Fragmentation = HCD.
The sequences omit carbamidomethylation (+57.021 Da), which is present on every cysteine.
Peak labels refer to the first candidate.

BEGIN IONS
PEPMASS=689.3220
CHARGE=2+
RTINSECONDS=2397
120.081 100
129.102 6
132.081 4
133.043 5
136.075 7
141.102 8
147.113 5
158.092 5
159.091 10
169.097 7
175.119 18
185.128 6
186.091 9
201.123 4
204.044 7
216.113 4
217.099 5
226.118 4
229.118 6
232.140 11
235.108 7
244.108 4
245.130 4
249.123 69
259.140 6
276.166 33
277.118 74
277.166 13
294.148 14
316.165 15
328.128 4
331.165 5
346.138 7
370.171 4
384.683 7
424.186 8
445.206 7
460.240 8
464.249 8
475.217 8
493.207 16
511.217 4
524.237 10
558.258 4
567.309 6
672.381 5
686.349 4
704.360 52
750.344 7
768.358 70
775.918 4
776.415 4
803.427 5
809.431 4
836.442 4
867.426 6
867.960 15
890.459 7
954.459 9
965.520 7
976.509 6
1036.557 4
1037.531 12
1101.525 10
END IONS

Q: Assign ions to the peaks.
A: 147.113: y1 +K, 294.148: y2 +M[Oxidation], 524.237: y4 +TE, 768.358: y6 +PF, 384.683: y6^2, 867.426: y7 +V, 954.459: y8 +S, 1101.525: y9 +F, 277.118: b2 +FE, 424.186: b3 +F, 511.217: b4 +S, 129.102: y1-H2O, 460.240: y4-CH4SO, 704.360: y6-CH4SO, 750.344: y6-H2O, 803.427: y7-CH4SO, 890.459: y8-CH4SO, 1037.531: y9-CH4SO, 493.207: b4-H2O, 249.123: a2, 217.099: int FS-H2O, 235.108: int FS, 245.130: int PF, 475.217: int PFTE, 120.081: immonium F

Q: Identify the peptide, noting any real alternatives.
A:
#1 FEFSVPFTEM[Oxidation]K (confidence 99%)

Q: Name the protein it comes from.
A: Tenascin-X (TNXB, P22105), residues 4221 to 4231.

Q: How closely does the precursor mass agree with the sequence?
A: m/z calculated: 689.3234. Resulting error: -2.0 ppm.

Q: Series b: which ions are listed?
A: b2, b3 and b4.